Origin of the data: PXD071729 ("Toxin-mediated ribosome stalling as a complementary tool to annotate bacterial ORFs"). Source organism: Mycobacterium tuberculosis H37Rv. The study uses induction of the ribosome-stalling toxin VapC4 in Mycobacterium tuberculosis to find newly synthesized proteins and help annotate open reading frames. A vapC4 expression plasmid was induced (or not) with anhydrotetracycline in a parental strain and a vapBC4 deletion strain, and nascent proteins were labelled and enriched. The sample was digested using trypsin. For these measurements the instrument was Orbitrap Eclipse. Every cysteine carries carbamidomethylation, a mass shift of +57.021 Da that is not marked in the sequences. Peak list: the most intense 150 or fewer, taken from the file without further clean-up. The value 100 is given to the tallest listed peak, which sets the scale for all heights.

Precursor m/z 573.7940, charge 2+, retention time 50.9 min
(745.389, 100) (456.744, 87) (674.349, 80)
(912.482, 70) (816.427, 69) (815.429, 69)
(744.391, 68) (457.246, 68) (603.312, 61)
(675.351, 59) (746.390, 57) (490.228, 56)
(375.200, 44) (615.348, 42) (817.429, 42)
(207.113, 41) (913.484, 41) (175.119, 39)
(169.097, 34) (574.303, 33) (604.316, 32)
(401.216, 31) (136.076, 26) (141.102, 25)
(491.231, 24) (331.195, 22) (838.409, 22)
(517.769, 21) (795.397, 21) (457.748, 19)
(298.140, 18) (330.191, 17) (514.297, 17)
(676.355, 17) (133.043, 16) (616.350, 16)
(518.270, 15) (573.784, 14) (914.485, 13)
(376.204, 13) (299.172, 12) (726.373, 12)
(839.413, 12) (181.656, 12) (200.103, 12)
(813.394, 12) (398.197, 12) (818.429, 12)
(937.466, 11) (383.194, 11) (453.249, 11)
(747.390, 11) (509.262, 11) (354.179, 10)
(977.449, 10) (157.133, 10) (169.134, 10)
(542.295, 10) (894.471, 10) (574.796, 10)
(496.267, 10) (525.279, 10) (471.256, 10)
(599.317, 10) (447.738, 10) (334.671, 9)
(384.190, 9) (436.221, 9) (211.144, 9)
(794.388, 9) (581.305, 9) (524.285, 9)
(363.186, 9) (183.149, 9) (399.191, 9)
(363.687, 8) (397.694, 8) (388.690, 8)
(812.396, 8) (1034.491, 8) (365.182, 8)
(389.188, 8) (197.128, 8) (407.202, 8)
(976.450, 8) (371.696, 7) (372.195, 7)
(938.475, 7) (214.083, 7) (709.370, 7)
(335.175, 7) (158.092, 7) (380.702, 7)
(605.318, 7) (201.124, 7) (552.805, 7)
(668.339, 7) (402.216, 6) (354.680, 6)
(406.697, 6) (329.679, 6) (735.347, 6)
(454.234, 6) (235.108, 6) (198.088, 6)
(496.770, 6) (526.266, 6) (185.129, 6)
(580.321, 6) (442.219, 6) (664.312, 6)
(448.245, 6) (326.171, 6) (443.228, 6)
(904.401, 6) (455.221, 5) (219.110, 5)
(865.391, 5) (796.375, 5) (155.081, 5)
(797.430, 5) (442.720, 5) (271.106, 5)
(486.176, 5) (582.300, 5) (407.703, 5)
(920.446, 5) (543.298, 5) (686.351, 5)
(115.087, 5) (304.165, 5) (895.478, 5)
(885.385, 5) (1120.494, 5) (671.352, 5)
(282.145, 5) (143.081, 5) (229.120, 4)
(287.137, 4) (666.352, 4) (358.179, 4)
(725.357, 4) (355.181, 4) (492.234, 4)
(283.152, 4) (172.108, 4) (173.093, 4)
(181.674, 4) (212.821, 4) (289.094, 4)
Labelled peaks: 136.076 imm Y | 158.092 y1-17 | 175.119 y1 | 207.113 a2 | 235.108 b2 | 287.137 y2-17 | 298.140 int PAE | 299.172 y5-18(2+) | 304.165 y2 | 384.190 y3-17 | 399.191 int PAET | 401.216 y3 | 402.216 y3 13C | 447.738 y8-18(2+) | 456.744 y8(2+) | 457.246 y8(2+) 13C | 457.748 y8(2+) 13C2 | 514.297 y4 | 615.348 y5 | 616.350 y5 13C | 744.391 y6 | 815.429 y7 | 894.471 y8-18 | 895.478 y8-18 13C | 912.482 y8 | 913.484 y8 13C | 914.485 y8 13C2
Match: AYPAETLPER 0.99
Formula: C51H79N13O17 | Calculated mass: 1145.5717 Da | Error: +1.5 ppm | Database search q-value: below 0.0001 | From protein: ECF RNA polymerase sigma factor SigD (sigD, P9WGG9) | Position in protein: 122-131 | Organism: Mycobacterium tuberculosis | Observed mass: 1145.573 Da
Probable co-eluting peptide: QAVTAAGSGCAAAIDAER (3+), giving 200.103 b2 | 375.200 y3 | 471.256 b5 | 490.228 y4 | 542.295 b6 | 599.317 b7 | 603.312 y5 | 674.349 y6 | 686.351 b8 | 745.389 y7 | 816.427 y8 | 976.450 y9